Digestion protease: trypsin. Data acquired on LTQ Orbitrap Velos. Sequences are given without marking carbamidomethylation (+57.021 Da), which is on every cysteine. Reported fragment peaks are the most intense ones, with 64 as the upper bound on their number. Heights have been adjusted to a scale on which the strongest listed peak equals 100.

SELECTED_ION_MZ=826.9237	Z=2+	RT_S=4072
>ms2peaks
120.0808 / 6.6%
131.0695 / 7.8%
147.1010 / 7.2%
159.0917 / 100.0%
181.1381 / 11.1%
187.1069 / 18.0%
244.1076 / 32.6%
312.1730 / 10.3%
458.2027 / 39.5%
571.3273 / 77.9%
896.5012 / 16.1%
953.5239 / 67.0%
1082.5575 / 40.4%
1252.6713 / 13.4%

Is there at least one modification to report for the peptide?
Yes, the following: a heavy SILAC label on R15.

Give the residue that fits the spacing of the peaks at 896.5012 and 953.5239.
gap=57.0227; residue=glycine (G); residue mass=57.0215

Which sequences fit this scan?
DVWGIEGPIDAAFTR[Label:13C(6)] - near certain

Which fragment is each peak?
120.0808 is imm. F, 159.0917 is imm. W, 181.1381 is y1+, 187.1069 is a2+, 244.1076 is int WG, 458.2027 is b4+, 571.3273 is y5+, 896.5012 is y8+, 953.5239 is y9+, 1082.5575 is y10+, 1252.6713 is y12+

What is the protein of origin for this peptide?
Vitronectin (VTN, P04004), residues 198 to 212.

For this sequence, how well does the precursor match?
We calculate m/z 826.9224, so the error is +1.6 ppm.